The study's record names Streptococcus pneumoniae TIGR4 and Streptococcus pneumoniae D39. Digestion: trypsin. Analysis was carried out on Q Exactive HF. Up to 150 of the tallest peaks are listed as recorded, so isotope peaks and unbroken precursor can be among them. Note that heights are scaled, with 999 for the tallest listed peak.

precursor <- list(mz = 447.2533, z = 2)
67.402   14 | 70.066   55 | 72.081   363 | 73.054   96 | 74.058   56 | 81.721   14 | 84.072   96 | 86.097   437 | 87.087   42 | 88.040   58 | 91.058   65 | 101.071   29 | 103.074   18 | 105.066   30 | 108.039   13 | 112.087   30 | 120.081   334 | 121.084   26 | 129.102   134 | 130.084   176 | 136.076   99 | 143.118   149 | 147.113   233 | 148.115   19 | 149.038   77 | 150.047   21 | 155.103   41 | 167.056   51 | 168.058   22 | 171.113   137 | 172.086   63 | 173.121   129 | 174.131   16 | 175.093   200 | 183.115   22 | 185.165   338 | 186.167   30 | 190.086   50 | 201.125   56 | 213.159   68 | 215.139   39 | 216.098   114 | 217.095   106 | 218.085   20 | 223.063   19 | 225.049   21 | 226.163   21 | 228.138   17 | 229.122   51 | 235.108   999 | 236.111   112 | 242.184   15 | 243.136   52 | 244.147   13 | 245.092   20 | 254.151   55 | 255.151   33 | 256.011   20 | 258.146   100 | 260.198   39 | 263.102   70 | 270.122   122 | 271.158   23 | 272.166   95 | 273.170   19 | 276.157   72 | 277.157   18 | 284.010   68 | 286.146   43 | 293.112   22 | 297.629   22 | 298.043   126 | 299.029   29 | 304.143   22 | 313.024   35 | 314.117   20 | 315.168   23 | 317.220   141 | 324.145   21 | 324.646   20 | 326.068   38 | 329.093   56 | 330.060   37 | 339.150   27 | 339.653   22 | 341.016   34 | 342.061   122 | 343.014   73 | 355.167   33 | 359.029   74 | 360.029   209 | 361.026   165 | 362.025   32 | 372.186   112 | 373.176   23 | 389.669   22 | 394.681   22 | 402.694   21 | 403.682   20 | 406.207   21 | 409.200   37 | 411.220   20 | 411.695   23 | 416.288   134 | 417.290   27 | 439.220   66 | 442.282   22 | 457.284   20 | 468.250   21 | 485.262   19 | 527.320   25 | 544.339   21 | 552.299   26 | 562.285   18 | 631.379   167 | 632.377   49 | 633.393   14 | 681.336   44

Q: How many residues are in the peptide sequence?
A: Length: 7 residues.

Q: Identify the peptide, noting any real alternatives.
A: LVELYEK (0.98)

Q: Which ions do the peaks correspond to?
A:
* 86.097 = imm. L/I
* 72.081 = imm. V
* 185.165 = a2+
* 147.113 = y1+
* 130.084 = y1-NH3+
* 129.102 = y1-H2O+
* 258.146 = y2-H2O+
* 136.076 = imm. Y
* 276.157 = y2+
* 213.159 = b2+
* 439.220 = y3+
* 681.336 = y5+
* 186.167 = a2+ isotope
* 552.299 = y4+
* 148.115 = y1+ isotope
* 277.157 = y2+ isotope

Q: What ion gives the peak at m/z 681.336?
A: At m/z 681.336 the ion is y5+, which denotes the last 5 residues (ELYEK), charge 1+.

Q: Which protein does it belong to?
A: Signal recognition particle receptor FtsY (ftsY, A0A0H2ZPS0, Streptococcus pneumoniae), residues 201 to 207.